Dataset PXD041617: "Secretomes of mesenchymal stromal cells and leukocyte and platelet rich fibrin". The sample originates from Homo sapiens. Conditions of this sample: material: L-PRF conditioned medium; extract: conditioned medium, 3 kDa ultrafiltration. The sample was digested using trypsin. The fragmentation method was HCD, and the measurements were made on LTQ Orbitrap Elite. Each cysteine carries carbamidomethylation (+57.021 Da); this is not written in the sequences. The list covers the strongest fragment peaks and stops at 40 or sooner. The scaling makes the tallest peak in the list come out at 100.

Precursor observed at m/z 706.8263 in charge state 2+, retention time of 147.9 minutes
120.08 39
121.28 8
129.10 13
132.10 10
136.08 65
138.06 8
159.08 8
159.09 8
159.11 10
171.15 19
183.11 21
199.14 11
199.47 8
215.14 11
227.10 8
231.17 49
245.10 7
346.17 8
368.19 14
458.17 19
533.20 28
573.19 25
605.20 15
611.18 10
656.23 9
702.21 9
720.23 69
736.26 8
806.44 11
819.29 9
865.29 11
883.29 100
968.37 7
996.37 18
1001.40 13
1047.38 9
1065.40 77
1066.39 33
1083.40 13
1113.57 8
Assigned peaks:
| m/z | ion |
|---|---|
| 132.10 | y(1) |
| 136.08 | Y immonium |
| 171.15 | int. VV-CO |
| 199.14 | int. VV |
| 231.17 | y(2) |
| 245.10 | b(2) |
| 458.17 | int. PCAE |
| 573.19 | int. PCAED |
| 605.20 | b(5) |
| 656.23 | b(6)-CH4SO |
| 702.21 | b(6)-H2O |
| 720.23 | b(6) |
| 736.26 | int. PCAEDY |
| 819.29 | b(7)-CH4SO |
| 883.29 | b(7) |
| 996.37 | b(8) |
| 1065.40 | b(9)-H2O |
| 1083.40 | b(9) |
Plausible peptides:
  M[Oxidation]PCAEDYLSVVL - 95%
Calculated mass: 1411.6363 Da
Precursor error: +1.2 ppm
Share of listed intensity explained: 65%
From protein: Albumin (ALB, P02768)
Position in protein: 470-481
Termini: one end was not made by the enzyme